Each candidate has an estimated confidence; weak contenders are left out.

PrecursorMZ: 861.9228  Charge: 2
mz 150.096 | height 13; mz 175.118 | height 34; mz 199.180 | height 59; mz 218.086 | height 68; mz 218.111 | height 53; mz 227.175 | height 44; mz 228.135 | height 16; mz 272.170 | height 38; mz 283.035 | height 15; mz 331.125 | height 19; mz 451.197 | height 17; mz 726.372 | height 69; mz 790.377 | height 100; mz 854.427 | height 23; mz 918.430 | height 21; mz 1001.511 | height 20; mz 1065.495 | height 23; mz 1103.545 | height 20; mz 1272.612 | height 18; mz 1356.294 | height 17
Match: LITNDTFQPEIM[Oxidation]ER
Estimated probability: 0.90
Alternative assignments: none close
Mods: oxidation on M12
Molecular formula: C74H119N19O26S
Mass error: +0.9 ppm
Intensity explained: 56%
Bonds covered: 6 of 13
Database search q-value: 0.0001
Protein match: Erbin (ERBIN, Q96RT1)
Taxon: Homo sapiens
Neutral mass: 1721.831 Da
Assignments:
mz 150.096 | height 13 | assignment unassigned; mz 175.118 | height 34 | assignment y1; mz 199.180 | height 59 | assignment a2; mz 218.086 | height 68 | assignment unassigned; mz 218.111 | height 53 | assignment unassigned; mz 227.175 | height 44 | assignment b2; mz 228.135 | height 16 | assignment unassigned; mz 272.170 | height 38 | assignment unassigned; mz 283.035 | height 15 | assignment unassigned; mz 331.125 | height 19 | assignment TND internal; mz 451.197 | height 17 | assignment y3; mz 726.372 | height 69 | assignment y6-CH4SO; mz 790.377 | height 100 | assignment y6; mz 854.427 | height 23 | assignment unassigned; mz 918.430 | height 21 | assignment y7; mz 1001.511 | height 20 | assignment unassigned; mz 1065.495 | height 23 | assignment y8; mz 1103.545 | height 20 | assignment unassigned; mz 1272.612 | height 18 | assignment unassigned; mz 1356.294 | height 17 | assignment unassigned

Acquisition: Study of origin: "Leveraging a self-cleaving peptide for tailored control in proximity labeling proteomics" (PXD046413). Material from Homo sapiens was analysed. Experimental condition: material: cells; extract: streptavidin pull-down of biotinylated proteins. The digest was prepared with trypsin. Data acquired on Q Exactive HF. Processing: isotope clusters collapsed and converted to charge 1; other peaks left as measured.